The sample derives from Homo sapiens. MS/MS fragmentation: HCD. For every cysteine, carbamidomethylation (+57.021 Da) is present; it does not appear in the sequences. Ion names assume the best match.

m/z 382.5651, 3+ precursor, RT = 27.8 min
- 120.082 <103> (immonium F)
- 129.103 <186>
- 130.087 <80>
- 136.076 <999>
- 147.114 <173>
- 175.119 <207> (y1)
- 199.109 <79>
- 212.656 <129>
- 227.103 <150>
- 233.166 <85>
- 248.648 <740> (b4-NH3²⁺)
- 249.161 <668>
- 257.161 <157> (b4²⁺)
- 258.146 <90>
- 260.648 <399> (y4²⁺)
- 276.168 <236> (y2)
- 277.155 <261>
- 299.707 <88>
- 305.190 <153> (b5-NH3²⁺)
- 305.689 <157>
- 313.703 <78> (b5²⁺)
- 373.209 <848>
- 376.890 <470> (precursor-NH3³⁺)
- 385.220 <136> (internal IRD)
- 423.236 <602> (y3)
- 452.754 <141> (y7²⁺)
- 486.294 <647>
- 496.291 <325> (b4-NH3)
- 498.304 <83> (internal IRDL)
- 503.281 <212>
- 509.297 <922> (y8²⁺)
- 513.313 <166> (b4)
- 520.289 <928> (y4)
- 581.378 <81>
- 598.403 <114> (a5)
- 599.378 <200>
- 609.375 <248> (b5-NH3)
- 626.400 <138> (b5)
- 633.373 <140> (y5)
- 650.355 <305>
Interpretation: KIRDLPFTR
Confidence: firm, 99%
Other contenders: none found
Modified residues: none
Elemental formula: C52H88N16O13
Precursor error: +1.6 ppm
Source protein: Ankyrin repeat domain-containing protein 55 (ANKRD55, Q3KP44)